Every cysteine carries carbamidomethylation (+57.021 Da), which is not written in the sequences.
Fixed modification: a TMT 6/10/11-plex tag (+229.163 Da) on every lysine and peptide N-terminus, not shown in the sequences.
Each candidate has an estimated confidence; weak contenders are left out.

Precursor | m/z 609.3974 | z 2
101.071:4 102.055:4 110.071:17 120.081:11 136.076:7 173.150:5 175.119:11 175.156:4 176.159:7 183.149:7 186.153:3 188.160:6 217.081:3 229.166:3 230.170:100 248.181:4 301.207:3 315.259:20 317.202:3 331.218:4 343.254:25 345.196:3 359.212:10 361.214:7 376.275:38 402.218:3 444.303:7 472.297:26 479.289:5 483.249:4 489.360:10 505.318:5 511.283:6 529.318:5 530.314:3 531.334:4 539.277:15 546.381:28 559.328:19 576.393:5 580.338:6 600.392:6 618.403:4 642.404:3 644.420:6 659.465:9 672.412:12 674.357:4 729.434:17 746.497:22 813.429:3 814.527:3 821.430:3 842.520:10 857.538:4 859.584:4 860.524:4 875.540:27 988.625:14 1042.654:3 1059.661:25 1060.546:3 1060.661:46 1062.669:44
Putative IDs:
- IESIGLK	medium, 70%
- IESLGIK	very low, 25%
These differ only by I and L, which have the same mass.
Precursor neutral mass: 1216.780 Da
Peak identities for the leading candidate: 102.055 imm. E, 230.170 cleaved tag, 315.259 a1, 343.254 b1, 376.275 y1, 444.303 a2, 472.297 b2, 489.360 y2, 531.334 a3, 546.381 y3, 559.328 b3, 600.392 precursor-H2O^2, 644.420 a4, 659.465 y4, 672.412 b4, 729.434 b5, 746.497 y5, 814.527 a6, 842.520 b6, 875.540 y6

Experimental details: The sample originates from Rattus norvegicus. The sample: strain: INS-1E; material: cell lysate; medium: Krebs-Ringer bicarbonate HEPES buffer; multiplexed conditions: high glucose 16.7 mM and low glucose 2.5 mM at 5, 30 and 60 min. Protease used: trypsin. Data were collected on LTQ Orbitrap Elite.